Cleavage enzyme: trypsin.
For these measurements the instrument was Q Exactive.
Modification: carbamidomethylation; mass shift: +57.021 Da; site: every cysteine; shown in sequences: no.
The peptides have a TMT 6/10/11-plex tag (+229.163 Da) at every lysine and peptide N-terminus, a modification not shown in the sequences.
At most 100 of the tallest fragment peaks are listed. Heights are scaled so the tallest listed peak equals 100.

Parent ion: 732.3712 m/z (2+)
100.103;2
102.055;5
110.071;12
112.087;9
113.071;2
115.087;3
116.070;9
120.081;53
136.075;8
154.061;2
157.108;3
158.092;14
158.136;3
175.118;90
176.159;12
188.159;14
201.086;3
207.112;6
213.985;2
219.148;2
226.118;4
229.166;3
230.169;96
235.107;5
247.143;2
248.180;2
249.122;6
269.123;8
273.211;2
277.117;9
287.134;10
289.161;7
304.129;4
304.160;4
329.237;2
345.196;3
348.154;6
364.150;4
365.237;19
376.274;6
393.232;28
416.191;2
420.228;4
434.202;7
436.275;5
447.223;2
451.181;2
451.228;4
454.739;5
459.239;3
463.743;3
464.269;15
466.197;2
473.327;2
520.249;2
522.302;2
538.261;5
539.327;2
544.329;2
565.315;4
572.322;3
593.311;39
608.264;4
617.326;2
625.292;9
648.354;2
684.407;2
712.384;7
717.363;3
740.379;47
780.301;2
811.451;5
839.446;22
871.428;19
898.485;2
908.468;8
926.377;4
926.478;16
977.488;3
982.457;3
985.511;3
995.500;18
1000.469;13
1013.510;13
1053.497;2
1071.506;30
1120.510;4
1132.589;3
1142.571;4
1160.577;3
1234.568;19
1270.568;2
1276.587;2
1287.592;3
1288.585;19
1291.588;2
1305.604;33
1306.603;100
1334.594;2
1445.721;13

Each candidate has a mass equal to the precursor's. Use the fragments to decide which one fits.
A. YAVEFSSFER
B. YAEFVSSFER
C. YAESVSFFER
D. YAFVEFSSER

B = YAEFVSSFER. Totals of matched b and y ions: 13 for A, 16 for B, 11 for C and 9 for D.

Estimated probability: 99%
Annotated peaks: 102.055: E immonium; 112.087: R-NH3 immonium; 120.081: F immonium; 136.075: Y immonium; 157.108: y1-H2O; 158.092: y1-NH3; 175.118: y1; 201.086: int. AE; 207.112: int. SF-CO; 219.148: int. FV-CO; 230.169: intact tag; 235.107: int. SF; 247.143: int. FV; 249.122: int. EF-CO; 277.117: int. EF; 287.134: y2-NH3; 304.160: y2; 348.154: int. AEF; 364.150: int. SFE; 365.237: a1; 393.232: b1; 434.202: y3-NH3; 436.275: a2; 447.223: int. AEFV; 451.181: int. SSFE; 451.228: y3; 464.269: b2; 520.249: y4-H2O; 538.261: y4; 565.315: a3; 593.311: b3; 608.264: y5-NH3; 625.292: y5; 712.384: a4; 740.379: b4; 811.451: a5; 839.446: b5; 871.428: y7; 898.485: a6; 908.468: b6-H2O; 926.478: b6; 982.457: y8-H2O; 985.511: a7; 995.500: b7-H2O; 1000.469: y8; 1013.510: b7; 1053.497: y9-H2O; 1071.506: y9; 1132.589: a8; 1142.571: b8-H2O; 1160.577: b8